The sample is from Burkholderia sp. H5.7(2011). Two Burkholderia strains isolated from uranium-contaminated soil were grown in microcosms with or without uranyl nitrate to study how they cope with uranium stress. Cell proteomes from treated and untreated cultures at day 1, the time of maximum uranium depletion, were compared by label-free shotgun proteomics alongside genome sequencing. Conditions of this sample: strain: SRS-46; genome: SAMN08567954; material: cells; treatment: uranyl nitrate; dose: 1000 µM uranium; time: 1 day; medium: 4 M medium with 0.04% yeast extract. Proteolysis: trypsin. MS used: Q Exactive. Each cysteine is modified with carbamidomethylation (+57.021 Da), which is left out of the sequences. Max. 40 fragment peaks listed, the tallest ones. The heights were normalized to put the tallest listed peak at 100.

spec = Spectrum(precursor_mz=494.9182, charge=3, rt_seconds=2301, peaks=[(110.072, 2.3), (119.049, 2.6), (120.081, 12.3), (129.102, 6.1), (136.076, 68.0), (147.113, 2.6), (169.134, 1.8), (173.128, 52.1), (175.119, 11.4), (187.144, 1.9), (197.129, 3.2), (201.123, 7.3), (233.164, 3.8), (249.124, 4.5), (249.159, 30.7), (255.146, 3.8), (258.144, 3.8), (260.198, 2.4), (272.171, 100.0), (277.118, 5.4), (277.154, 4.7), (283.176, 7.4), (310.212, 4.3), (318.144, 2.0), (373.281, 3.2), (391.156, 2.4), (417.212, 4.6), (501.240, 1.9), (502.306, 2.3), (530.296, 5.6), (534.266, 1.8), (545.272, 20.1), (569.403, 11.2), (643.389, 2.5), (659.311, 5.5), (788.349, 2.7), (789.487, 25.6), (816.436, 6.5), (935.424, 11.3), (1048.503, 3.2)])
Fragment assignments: 120.081 (imm. F); 136.076 (imm. Y); 175.119 (y_1); 249.124 (FE-CO internal); 249.159 (a_2); 255.146 (y_2-NH3); 272.171 (y_2); 277.118 (FE internal); 277.154 (b_2); 283.176 (PGK internal); 534.266 (y_4); 545.272 (PGKFD internal); 816.436 (y_7)
Leading candidate: YLFENPGKFDPR - 90%
Modified residues: none; Calculated monoisotopic mass: 1481.7303 Da; Neutral mass: 1481.733 Da; Order taken from the database: Y1-L2, F3-N5, P6-K8, F9-D10